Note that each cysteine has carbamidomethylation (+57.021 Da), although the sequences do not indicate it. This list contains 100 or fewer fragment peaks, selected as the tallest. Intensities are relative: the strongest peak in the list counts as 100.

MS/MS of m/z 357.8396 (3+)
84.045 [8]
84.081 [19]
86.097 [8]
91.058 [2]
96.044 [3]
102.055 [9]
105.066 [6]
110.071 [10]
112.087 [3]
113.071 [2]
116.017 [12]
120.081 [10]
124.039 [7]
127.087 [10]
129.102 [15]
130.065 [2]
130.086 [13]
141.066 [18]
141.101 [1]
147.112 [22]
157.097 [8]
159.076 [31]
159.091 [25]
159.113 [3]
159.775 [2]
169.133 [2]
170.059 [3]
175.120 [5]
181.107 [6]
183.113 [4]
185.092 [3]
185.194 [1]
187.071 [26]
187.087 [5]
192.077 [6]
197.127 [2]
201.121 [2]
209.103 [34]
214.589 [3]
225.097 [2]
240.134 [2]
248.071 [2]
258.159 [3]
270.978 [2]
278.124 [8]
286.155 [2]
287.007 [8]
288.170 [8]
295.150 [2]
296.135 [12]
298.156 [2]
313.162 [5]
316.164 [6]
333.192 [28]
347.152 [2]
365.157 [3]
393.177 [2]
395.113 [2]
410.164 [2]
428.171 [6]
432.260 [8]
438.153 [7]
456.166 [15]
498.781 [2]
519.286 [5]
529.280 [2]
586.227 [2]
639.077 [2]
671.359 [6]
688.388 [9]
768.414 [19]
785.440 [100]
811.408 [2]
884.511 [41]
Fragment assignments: 209.103 (b2), 333.192 (y2), 159.091 (immonium W), 147.112 (y1), 84.081 (immonium K-NH3), 456.166 (b4), 129.102 (y1-H2O), 130.086 (y1-NH3), 296.135 (b3), 110.071 (immonium H), 432.260 (y3), 278.124 (b3-H2O), 438.153 (b4-H2O), 316.164 (y2-NH3), 428.171 (a4), 181.107 (a2)
Peptide matches:
* AHSCPSVWK [firm, 99%]
Formula: C47H70N14O13S
Matched intensity: 34%
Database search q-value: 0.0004
Protein: Vitamin K-dependent protein S (PROS1, P07225)
Protein positions: 663-671
Protein's organism: Homo sapiens
Precursor neutral mass: 1070.497 Da
Order taken from the database: A1-H2, P5-S6

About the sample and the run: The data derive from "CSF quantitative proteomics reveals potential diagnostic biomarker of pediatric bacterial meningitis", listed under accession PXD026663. Biological source: Homo sapiens. Conditions of this sample: material: cerebrospinal fluid. Digestion enzyme: trypsin. Acquisition instrument: Q Exactive. Fragment peaks have been charge-reduced to 1+ wherever their charge could be determined.